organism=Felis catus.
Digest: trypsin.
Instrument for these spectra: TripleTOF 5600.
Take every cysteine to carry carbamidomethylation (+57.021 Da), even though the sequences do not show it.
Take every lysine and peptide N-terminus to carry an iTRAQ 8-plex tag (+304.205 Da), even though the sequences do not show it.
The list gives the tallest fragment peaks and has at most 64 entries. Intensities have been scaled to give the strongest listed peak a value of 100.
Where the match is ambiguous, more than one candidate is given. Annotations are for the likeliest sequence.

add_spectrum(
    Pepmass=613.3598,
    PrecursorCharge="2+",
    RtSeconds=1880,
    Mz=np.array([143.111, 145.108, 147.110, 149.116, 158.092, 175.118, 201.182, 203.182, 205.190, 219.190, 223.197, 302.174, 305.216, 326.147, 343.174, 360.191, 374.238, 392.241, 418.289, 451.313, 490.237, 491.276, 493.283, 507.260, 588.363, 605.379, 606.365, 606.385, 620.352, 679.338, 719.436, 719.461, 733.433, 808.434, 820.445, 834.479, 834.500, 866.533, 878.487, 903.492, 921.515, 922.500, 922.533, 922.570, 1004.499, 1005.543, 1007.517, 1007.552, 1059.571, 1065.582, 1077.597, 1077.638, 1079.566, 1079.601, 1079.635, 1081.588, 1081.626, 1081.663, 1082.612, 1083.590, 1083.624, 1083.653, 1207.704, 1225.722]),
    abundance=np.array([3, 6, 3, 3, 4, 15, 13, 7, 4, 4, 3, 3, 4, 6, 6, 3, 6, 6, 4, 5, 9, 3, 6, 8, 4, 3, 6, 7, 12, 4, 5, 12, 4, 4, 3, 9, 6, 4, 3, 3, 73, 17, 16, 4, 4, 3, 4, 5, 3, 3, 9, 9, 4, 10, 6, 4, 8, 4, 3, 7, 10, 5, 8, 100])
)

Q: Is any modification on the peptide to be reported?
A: No, nothing to report.

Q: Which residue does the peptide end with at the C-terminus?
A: Arginine, symbol R.

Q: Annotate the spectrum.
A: y1-NH3 at 158.092, y1 at 175.118, y3-NH3 at 343.174, b1 at 392.241, y4-NH3 at 490.237, b2 at 493.283, y4 at 507.260, b3-H2O at 588.363, b3 at 606.385, y5 at 620.352, b4 at 719.461, y6 at 733.433, y7 at 834.479, b5 at 866.533, parent at 1225.722

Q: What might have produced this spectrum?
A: STLLFGQR [0.99]